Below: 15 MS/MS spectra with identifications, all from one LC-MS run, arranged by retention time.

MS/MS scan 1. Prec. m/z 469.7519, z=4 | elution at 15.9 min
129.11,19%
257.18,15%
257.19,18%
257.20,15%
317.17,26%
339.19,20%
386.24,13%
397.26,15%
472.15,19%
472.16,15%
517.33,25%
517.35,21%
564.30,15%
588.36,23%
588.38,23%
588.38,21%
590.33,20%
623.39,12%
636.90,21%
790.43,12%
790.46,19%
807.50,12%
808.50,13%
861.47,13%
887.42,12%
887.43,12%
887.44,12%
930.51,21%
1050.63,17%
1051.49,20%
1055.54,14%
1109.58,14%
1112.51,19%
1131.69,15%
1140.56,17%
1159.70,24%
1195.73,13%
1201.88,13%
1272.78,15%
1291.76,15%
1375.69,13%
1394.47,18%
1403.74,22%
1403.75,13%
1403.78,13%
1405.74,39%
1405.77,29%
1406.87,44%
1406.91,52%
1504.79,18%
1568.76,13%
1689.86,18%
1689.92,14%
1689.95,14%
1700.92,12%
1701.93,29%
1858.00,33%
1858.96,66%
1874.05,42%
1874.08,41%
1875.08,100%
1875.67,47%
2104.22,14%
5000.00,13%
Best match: WGKTPDAMKAAMALEKK, probable
Annotation:
* 257.20 = y2-H2O
* 386.24 = y3-H2O
* 517.33 = y4
* 588.38 = y5
* 790.46 = y7
* 861.47 = y8
* 887.42 = b8
* 1140.56 = b11-NH3
* 1403.74 = y13
* 1504.79 = y14
* 1689.92 = y16

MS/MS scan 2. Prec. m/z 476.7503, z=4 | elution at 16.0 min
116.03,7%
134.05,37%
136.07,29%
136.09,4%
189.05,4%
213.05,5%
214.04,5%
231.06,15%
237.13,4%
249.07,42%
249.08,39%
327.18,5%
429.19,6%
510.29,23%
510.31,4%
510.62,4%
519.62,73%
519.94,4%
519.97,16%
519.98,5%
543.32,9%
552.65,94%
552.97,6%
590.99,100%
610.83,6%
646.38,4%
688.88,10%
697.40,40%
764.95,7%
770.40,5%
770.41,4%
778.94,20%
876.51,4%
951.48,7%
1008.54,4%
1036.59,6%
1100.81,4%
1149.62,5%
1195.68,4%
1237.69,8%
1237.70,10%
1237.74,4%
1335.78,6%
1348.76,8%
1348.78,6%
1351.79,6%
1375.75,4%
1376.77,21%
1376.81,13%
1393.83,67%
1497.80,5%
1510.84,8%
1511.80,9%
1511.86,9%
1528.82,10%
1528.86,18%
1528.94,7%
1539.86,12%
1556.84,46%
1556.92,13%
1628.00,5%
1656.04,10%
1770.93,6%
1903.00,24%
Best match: RPGRGEPRFIAVGYVDD, probable
Annotation:
* 116.03 = y1-H2O
* 134.05 = y1
* 136.07 = imm(Y)
* 231.06 = y2-H2O
* 237.13 = b2-NH3
* 249.07 = y2
* 327.18 = b6(2+)
* 519.62 = b14(3+)
* 552.65 = b15(3+)
* 590.99 = b16(3+)
* 610.83 = b11-NH3(2+)
* 688.88 = b13-NH3(2+)
* 697.40 = b13(2+)
* 770.41 = b14-NH3(2+)
* 778.94 = b14(2+)
* 1149.62 = b10-NH3
* 1237.69 = b11
* 1375.75 = b13-H2O
* 1376.77 = b13-NH3
* 1393.83 = b13
* 1528.86 = a14
* 1539.86 = b14-NH3
* 1556.84 = b14
* 1770.93 = b16

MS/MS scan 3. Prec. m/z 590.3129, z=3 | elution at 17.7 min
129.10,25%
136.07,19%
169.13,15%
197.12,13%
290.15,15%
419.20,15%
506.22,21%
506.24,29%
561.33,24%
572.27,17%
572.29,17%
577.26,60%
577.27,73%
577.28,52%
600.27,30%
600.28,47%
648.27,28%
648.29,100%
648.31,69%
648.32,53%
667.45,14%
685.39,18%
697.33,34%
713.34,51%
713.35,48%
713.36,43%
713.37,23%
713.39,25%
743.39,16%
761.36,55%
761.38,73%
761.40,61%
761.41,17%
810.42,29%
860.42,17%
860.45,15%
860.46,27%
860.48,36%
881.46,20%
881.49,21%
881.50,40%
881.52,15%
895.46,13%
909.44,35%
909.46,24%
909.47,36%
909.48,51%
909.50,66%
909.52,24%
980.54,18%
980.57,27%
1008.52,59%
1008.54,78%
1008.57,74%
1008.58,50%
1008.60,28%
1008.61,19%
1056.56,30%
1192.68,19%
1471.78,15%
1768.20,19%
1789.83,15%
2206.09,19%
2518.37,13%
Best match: GRQEEIPVVIAASEDR, secure
Annotation:
* 290.15 = y2
* 419.20 = y3
* 506.22 = y4
* 561.33 = b10(2+)
* 577.26 = y5
* 600.27 = b5
* 648.29 = y6
* 713.35 = b6
* 743.39 = y7-H2O
* 761.38 = y7
* 810.42 = b7
* 860.45 = y8
* 881.49 = a8
* 909.48 = b8
* 980.54 = a9
* 1008.54 = b9
* 1056.56 = y10
* 1192.68 = b11

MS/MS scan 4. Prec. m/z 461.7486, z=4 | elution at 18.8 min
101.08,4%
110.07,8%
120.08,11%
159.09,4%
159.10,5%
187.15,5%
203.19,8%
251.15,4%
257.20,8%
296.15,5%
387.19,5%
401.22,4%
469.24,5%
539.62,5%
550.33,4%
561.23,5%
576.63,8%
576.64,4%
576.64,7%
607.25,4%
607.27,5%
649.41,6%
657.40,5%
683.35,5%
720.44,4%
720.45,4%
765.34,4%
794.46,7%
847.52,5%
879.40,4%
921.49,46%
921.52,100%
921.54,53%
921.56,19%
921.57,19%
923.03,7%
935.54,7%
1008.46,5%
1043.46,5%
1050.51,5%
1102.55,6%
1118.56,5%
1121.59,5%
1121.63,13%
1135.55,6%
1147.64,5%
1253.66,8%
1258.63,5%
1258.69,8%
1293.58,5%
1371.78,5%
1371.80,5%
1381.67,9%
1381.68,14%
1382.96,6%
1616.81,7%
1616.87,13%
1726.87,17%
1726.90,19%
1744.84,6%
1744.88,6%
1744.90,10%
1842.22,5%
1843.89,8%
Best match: VQNMLHWSQAVKFQK, secure
Annotation:
* 110.07 = imm(H)
* 120.08 = imm(F)
* 539.62 = y13(3+)
* 550.33 = y4
* 649.41 = y5
* 720.44 = y6
* 935.54 = y8
* 1121.59 = y9
* 1258.69 = y10
* 1371.78 = y11
* 1616.81 = y13
* 1726.90 = y14-H2O
* 1744.90 = y14

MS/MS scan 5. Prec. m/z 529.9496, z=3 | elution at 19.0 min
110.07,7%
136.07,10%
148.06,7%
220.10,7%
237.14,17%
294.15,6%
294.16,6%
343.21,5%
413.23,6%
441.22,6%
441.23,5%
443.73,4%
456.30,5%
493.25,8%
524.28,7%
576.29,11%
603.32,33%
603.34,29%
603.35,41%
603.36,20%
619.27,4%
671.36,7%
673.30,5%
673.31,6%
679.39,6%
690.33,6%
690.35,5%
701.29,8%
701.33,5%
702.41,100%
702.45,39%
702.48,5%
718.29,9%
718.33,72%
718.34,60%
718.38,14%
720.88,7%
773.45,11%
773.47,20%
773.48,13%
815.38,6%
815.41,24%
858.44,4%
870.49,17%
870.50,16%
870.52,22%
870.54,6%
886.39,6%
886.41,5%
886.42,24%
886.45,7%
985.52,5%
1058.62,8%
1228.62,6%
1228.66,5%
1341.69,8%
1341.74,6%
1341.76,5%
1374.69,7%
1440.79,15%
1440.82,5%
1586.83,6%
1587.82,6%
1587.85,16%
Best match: VHGFYNPAVSRIVE, secure
Annotation:
* 110.07 = imm(H)
* 148.06 = y1
* 237.14 = b2
* 294.15 = b3
* 343.21 = VSR internal
* 413.23 = a4
* 441.22 = b4
* 443.73 = b8(2+)
* 456.30 = VSRI internal
* 493.25 = b9(2+)
* 524.28 = parent-NH3(3+)
* 603.35 = y5
* 671.36 = b12(2+)
* 690.33 = a6
* 701.29 = b6-NH3
* 702.41 = y6
* 718.33 = b6
* 720.88 = b13(2+)
* 773.45 = y7
* 815.38 = b7
* 870.50 = y8
* 886.42 = b8
* 985.52 = b9
* 1228.62 = b11
* 1341.69 = b12
* 1440.79 = b13
* 1587.82 = parent

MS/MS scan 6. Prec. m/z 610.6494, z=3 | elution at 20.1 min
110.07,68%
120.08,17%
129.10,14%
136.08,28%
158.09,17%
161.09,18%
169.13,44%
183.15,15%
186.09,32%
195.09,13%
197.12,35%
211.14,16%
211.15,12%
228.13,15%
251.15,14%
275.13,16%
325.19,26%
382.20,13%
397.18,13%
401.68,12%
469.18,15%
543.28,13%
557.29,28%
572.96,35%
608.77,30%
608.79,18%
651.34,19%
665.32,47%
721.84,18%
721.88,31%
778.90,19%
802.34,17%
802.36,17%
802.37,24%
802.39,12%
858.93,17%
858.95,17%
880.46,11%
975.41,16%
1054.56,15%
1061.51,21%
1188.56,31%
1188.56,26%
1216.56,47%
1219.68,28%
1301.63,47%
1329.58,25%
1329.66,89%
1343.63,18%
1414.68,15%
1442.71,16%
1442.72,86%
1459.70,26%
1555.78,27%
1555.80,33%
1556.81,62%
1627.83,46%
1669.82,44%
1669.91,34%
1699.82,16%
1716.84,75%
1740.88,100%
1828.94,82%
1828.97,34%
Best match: IPVQGWDHGTTHLINAA, probable
Annotation:
* 110.07 = imm(H)
* 161.09 = y2
* 183.15 = a2
* 211.15 = b2
* 275.13 = y3
* 325.19 = PVQ internal
* 382.20 = PVQG internal
* 397.18 = HGTT internal
* 572.96 = y16(3+)
* 665.32 = b12(2+)
* 721.84 = b13(2+)
* 858.93 = y16(2+)
* 880.46 = y9-NH3
* 1301.63 = a12
* 1329.66 = b12
* 1442.71 = b13
* 1555.80 = b14
* 1669.82 = b15
* 1699.82 = y16-NH3
* 1716.84 = y16
* 1740.88 = b16

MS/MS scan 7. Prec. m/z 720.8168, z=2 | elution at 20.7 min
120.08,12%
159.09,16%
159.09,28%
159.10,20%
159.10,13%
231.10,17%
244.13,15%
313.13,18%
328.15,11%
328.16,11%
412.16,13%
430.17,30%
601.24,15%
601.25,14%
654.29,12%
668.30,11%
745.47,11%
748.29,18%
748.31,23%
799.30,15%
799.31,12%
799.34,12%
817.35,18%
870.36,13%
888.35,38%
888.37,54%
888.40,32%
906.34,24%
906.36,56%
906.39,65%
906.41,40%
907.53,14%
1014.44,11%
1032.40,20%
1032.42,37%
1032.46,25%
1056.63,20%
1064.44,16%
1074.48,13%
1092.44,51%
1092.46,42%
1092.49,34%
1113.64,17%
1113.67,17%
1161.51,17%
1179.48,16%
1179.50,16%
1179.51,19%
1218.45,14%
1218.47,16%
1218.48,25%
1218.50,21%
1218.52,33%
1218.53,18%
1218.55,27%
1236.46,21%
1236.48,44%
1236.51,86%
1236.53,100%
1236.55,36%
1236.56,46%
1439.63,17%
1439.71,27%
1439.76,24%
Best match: EYHGNFSAWSGVS, secure
Annotation:
* 120.08 = imm(F)
* 159.09 = imm(W)
* 244.13 = y3-H2O
* 412.16 = b3-H2O
* 430.17 = b3
* 601.24 = b5
* 668.30 = b12(2+)
* 748.31 = b6
* 817.35 = b7-H2O
* 888.37 = b8-H2O
* 906.36 = b8
* 1074.48 = b9-H2O
* 1092.44 = b9
* 1161.51 = b10-H2O
* 1179.48 = b10
* 1218.50 = b11-H2O
* 1236.51 = b11

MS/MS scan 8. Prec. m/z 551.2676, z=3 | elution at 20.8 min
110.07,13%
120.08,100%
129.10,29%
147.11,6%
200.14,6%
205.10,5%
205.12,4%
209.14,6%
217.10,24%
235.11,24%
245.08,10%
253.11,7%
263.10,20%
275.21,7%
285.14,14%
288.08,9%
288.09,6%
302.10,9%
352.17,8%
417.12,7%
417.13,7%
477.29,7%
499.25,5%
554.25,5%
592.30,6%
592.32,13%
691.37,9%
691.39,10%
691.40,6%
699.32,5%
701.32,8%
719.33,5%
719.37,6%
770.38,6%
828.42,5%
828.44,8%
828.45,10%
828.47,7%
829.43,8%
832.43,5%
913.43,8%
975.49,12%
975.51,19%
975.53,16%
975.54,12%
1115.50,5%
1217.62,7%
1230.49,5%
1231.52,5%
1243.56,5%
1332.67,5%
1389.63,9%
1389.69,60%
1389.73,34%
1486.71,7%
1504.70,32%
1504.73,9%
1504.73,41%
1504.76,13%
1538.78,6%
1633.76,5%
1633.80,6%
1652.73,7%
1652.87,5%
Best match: FDGDEIFHVDMAKK, secure
Annotation:
* 110.07 = imm(H)
* 120.08 = imm(F)
* 129.10 = y1-H2O
* 147.11 = y1
* 200.14 = AK internal
* 235.11 = a2
* 245.08 = DE internal
* 263.10 = b2
* 275.21 = y2
* 285.14 = FH internal
* 288.08 = DGD internal
* 302.10 = GDE internal
* 352.17 = HVD internal
* 417.12 = DGDE internal
* 417.13 = b4-H2O
* 477.29 = y4
* 592.32 = y5
* 691.37 = y6
* 828.44 = y7
* 975.51 = y8
* 1217.62 = y10
* 1332.67 = y11
* 1389.69 = y12
* 1486.71 = y13-H2O
* 1504.70 = y13

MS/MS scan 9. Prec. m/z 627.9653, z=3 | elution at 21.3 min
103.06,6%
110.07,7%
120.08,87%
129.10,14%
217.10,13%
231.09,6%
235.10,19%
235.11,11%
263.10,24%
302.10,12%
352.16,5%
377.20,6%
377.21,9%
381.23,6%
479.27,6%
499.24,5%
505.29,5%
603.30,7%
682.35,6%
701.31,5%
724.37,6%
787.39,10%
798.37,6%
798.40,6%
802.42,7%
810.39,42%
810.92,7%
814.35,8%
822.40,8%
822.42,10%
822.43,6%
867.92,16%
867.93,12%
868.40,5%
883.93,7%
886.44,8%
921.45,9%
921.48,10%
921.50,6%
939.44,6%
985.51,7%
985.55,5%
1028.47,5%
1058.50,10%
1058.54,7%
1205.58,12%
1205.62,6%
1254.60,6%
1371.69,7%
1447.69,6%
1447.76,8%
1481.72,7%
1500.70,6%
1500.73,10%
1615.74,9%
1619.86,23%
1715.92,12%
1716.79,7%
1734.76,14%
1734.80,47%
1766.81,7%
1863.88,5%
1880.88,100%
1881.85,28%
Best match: FDGDEIFHVDMAKKET, secure
Annotation:
* 120.08 = imm(F)
* 231.09 = y2-H2O
* 235.10 = a2
* 263.10 = b2
* 302.10 = GDE internal
* 352.16 = HVD internal
* 377.21 = y3
* 505.29 = y4
* 603.30 = y10(2+)
* 724.37 = y12(2+)
* 810.39 = y14(2+)
* 822.40 = y7
* 867.92 = y15(2+)
* 921.48 = y8
* 1058.54 = y9
* 1205.58 = y10
* 1447.76 = y12
* 1615.74 = b14-H2O
* 1716.79 = y15-H2O
* 1734.80 = y15
* 1881.85 = parent

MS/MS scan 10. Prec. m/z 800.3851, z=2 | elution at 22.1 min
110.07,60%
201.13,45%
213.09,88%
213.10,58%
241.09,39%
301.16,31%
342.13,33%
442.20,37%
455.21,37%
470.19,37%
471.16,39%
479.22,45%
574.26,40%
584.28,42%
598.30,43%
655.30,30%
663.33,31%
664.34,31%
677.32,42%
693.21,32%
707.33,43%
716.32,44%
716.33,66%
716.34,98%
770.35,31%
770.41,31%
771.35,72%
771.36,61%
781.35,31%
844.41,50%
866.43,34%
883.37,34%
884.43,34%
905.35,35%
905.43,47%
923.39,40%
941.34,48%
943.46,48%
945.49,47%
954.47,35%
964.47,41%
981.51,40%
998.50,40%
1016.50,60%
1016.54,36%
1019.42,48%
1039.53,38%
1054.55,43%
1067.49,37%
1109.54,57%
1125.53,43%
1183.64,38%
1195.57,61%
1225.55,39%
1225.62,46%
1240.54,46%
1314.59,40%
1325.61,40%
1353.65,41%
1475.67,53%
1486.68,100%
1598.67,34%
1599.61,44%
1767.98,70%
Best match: IPDEEATKPEGWLD, secure
Annotation:
* 342.13 = PDE internal
* 455.21 = b4
* 584.28 = b11(2+)
* 655.30 = b6
* 677.32 = b12(2+)
* 716.33 = y6
* 844.41 = y7
* 866.43 = b8-H2O
* 884.43 = b8
* 945.49 = y8
* 964.47 = b9-NH3
* 981.51 = b9
* 998.50 = y9-H2O
* 1016.50 = y9
* 1353.65 = b12
* 1486.68 = y13

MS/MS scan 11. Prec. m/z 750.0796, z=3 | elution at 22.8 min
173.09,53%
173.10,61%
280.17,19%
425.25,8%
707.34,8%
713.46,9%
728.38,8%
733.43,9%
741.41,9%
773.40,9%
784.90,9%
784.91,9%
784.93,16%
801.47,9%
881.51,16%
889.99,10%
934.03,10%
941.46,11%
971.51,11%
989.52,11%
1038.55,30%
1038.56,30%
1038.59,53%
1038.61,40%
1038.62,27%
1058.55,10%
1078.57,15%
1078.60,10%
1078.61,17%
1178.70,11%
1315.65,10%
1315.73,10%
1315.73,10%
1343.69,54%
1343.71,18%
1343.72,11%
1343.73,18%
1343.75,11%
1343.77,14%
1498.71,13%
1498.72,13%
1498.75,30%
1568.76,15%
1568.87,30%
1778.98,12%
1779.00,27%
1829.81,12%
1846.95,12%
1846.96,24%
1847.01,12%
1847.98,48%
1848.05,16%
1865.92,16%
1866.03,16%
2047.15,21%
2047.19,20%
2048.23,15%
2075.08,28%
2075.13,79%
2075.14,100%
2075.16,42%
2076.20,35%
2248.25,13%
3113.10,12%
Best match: LPSPRLPTTDGAHPQPISPIPG, probable
Annotation:
* 173.09 = y2
* 280.17 = b3-H2O
* 784.91 = b15(2+)
* 881.51 = b17-NH3(2+)
* 889.99 = b17(2+)
* 1038.56 = b20(2+)
* 1078.57 = b21-NH3(2+)
* 1078.60 = b10
* 1315.73 = a13
* 1343.71 = b13
* 1568.87 = b15
* 1778.98 = b17
* 1847.98 = b18-H2O
* 1866.03 = b18
* 2076.20 = b20
* 2248.25 = parent

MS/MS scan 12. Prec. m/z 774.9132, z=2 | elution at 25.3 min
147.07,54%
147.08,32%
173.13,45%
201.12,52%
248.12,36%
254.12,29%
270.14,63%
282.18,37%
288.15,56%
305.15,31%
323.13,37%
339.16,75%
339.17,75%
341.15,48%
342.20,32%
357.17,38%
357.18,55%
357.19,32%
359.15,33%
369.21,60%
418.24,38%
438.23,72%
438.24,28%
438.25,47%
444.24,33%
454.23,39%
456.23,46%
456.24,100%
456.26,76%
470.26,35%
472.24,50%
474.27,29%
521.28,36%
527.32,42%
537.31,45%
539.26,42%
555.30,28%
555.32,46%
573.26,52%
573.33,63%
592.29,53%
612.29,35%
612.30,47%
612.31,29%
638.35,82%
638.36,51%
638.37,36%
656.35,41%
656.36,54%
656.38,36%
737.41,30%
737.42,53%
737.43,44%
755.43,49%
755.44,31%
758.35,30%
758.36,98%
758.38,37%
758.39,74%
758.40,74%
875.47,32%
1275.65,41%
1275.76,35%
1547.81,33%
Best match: SLSSVVTVPSSSLGTQ, secure
Annotation:
* 147.07 = y1
* 173.13 = a2
* 201.12 = b2
* 248.12 = y2
* 270.14 = b3-H2O
* 288.15 = b3
* 305.15 = y3
* 357.17 = b4-H2O
* 359.15 = PSSS internal
* 418.24 = y4
* 456.24 = b5-H2O
* 472.24 = PSSSL internal
* 474.27 = b5
* 555.32 = b6-H2O
* 573.33 = b6
* 592.29 = y6
* 656.36 = b7-H2O
* 755.43 = b8-H2O
* 758.36 = y8-H2O
* 875.47 = y9

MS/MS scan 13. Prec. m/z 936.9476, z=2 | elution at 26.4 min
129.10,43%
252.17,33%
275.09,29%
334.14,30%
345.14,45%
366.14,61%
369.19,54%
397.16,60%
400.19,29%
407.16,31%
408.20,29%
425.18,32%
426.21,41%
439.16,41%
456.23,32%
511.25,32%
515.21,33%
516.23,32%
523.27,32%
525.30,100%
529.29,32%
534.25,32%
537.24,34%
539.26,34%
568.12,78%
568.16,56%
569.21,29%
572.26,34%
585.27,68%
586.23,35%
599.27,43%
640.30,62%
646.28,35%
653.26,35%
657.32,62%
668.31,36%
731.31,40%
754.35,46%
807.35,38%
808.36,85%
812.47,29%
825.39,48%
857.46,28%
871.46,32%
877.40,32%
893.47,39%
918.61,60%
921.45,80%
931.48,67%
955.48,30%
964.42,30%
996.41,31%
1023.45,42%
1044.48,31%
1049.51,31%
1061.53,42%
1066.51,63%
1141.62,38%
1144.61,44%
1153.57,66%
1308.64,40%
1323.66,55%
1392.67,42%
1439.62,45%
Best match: (-17.03)-QWKVDNALQSGNSQESV, probable
Annotation:
* 345.14 = SQE internal
* 400.19 = VDNA internal
* 408.20 = b3-H2O
* 426.21 = b3
* 525.30 = b4
* 640.30 = b5
* 646.28 = y6-NH3
* 754.35 = b6
* 807.35 = y8
* 808.36 = b7-NH3
* 825.39 = b7
* 921.45 = b8-NH3
* 1049.51 = b9-NH3
* 1066.51 = b9
* 1153.57 = b10

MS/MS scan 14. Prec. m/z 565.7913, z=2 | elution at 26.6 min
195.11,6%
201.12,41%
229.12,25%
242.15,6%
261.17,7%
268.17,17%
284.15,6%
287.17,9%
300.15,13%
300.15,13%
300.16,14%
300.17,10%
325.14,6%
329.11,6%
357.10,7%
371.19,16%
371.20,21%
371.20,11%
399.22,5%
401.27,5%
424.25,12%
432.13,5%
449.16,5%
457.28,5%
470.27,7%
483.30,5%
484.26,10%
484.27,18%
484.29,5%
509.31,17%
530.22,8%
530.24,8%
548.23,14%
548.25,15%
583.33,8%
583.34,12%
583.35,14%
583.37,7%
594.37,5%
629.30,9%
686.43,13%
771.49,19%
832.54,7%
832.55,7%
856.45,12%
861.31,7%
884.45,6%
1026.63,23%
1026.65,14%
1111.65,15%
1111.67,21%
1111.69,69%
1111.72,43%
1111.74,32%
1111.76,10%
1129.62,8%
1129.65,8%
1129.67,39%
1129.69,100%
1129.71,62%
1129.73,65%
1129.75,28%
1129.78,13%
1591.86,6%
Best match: DIAALVVDNGSG, secure
Annotation:
* 201.12 = a2
* 229.12 = b2
* 300.15 = b3
* 371.20 = b4
* 432.13 = y5-NH3
* 449.16 = y5
* 484.27 = b5
* 530.22 = y6-H2O
* 548.23 = y6
* 583.34 = b6
* 629.30 = y7-H2O
* 884.45 = y10-H2O

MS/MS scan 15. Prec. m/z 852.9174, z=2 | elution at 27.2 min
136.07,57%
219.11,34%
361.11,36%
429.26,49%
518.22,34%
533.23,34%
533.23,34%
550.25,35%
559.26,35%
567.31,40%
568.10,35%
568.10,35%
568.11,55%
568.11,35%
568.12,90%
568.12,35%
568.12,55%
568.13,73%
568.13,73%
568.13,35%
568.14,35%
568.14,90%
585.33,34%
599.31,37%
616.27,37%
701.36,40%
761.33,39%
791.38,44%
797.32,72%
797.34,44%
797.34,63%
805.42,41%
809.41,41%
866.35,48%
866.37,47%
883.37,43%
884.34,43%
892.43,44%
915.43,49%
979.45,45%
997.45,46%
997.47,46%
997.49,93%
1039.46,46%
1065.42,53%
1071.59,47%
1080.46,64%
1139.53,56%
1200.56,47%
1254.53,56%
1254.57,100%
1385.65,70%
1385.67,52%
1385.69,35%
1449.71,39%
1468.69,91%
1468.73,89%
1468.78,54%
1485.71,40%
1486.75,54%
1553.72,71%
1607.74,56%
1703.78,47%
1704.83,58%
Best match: DSKDSTYSLSSTLTLS, probable
Annotation:
* 136.07 = imm(Y)
* 533.23 = b5
* 616.27 = b6-H2O
* 791.38 = b15-H2O(2+)
* 797.34 = b7
* 866.35 = b8-H2O
* 884.34 = b8
* 979.45 = b9-H2O
* 997.45 = b9
* 1071.59 = y10
* 1254.53 = b12-H2O
* 1385.65 = b13
* 1468.69 = b14-H2O
* 1485.71 = y14-NH3
* 1486.75 = b14
* 1704.83 = parent

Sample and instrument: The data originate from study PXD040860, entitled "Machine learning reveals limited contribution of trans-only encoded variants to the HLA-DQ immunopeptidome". Sample: Homo sapiens. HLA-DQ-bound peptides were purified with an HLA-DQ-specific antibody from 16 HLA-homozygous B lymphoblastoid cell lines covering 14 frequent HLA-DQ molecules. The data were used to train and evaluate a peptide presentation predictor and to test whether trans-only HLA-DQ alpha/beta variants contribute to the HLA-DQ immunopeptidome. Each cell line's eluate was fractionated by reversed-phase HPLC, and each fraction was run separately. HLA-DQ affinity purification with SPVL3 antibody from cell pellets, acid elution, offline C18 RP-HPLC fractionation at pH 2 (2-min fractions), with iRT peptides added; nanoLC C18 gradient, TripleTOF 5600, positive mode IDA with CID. The samples were not digested with a protease. The measurements were made on TripleTOF 5600.